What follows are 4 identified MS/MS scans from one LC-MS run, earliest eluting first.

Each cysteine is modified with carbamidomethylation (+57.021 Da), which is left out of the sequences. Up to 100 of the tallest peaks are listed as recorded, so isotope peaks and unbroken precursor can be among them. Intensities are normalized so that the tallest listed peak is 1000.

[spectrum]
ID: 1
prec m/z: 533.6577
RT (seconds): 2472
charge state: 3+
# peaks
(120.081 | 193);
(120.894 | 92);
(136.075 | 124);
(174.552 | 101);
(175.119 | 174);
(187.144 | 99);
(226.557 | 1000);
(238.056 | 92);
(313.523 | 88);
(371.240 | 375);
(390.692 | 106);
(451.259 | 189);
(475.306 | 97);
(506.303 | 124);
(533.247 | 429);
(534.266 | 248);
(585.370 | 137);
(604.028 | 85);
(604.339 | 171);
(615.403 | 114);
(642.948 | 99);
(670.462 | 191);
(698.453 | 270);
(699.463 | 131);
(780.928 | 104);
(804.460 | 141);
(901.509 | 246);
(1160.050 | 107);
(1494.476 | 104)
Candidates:
- RLLTTLPSLEATRK, 0.90
Annotation: 604.339: y5; 804.460: y7 +SL; 901.509: y8 +P; 451.259: y8(2+); 585.370: b5; 698.453: b6 +L; 670.462: a6

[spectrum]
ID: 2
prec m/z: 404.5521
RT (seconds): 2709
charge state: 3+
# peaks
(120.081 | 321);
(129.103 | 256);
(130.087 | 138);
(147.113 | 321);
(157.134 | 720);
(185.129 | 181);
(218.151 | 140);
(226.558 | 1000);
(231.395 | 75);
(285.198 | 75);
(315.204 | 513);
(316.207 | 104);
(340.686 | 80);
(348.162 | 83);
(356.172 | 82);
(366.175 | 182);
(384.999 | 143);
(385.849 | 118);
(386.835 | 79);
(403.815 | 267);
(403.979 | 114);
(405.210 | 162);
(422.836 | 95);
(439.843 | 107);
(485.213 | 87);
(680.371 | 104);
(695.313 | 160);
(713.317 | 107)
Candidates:
- ALEAFHLDPAK, 0.99
Annotation: 147.113: y1 +K; 218.151: y2 +A; 315.204: y3 +P; 680.371: y6 +HLD; 340.686: y6(2+); 185.129: b2 +AL; 129.103: y1-H2O; 130.087: y1-NH3; 157.134: a2; 356.172: int. AFH; 366.175: int. HLD; 485.213: int. EAFH; 120.081: imm F; 316.207: y3 M+1

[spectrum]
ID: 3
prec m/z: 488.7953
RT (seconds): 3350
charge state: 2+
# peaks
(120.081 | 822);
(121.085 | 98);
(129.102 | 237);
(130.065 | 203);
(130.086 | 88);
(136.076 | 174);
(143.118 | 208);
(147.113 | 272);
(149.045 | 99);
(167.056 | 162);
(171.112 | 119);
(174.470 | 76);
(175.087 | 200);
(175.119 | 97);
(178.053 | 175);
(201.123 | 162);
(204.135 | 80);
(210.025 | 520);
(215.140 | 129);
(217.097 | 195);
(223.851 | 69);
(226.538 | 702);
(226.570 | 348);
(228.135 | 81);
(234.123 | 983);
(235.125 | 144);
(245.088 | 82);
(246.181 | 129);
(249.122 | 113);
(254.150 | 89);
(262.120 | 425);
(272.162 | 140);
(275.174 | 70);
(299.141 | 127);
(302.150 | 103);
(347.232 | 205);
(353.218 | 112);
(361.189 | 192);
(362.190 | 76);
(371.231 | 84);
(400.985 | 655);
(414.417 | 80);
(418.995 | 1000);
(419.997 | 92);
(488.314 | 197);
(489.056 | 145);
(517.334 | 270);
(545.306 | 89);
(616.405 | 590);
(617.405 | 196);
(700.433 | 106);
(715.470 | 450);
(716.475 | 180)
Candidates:
- NFVVGITVK, 0.99
Annotation: 147.113: y1 +K; 246.181: y2 +V; 347.232: y3 +T; 517.334: y5 +GI; 616.405: y6 +V; 715.470: y7 +V; 262.120: b2 +NF; 361.189: b3 +V; 129.102: y1-H2O; 130.086: y1-NH3; 245.088: b2-NH3; 234.123: a2; 254.150: int. GIT-H2O; 272.162: int. GIT; 371.231: int. VGIT; 120.081: imm F; 121.085: imm F M+1; 235.125: a2 M+1; 362.190: b3 M+1; 617.405: y6 M+1; 716.475: y7 M+1

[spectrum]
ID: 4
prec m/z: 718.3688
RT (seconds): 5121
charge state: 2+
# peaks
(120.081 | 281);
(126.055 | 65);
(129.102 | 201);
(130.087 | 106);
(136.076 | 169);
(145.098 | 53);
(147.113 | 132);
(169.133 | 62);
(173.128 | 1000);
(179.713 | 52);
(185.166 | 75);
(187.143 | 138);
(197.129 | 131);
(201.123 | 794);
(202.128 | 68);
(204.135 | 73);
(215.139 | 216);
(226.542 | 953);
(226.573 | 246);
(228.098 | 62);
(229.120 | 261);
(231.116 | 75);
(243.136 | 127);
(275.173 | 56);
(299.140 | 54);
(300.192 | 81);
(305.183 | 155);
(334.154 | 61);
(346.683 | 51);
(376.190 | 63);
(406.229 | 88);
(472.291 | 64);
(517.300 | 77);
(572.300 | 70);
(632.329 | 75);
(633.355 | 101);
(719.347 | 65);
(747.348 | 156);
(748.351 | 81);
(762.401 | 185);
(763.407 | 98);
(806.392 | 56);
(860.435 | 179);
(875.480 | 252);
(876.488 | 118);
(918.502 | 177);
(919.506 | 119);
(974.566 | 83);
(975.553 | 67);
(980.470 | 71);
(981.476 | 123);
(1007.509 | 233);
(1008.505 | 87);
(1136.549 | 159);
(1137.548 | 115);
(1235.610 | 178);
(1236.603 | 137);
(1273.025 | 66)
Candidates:
- TVVEFLDDLEQK, 0.99
Annotation: 147.113: y1 +K; 275.173: y2 +Q; 517.300: y4 +LE; 632.329: y5 +D; 747.348: y6 +D; 860.435: y7 +L; 1007.509: y8 +F; 1136.549: y9 +E; 1235.610: y10 +V; 201.123: b2 +TV; 300.192: b3 +V; 129.102: y1-H2O; 130.087: y1-NH3; 173.128: a2; 215.139: int. LE-CO; 229.120: int. VE; 243.136: int. LE; 376.190: int. VEF; 120.081: imm F; 202.128: b2 M+1; 748.351: y6 M+1; 1008.505: y8 M+1; 1137.548: y9 M+1; 1236.603: y10 M+1

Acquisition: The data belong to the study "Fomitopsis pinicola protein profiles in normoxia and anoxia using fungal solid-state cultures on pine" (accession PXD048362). Taxon: Fomitopsis pinicola. Proteolytic enzyme: trypsin. What were the spectra measured on? Orbitrap Exploris 480.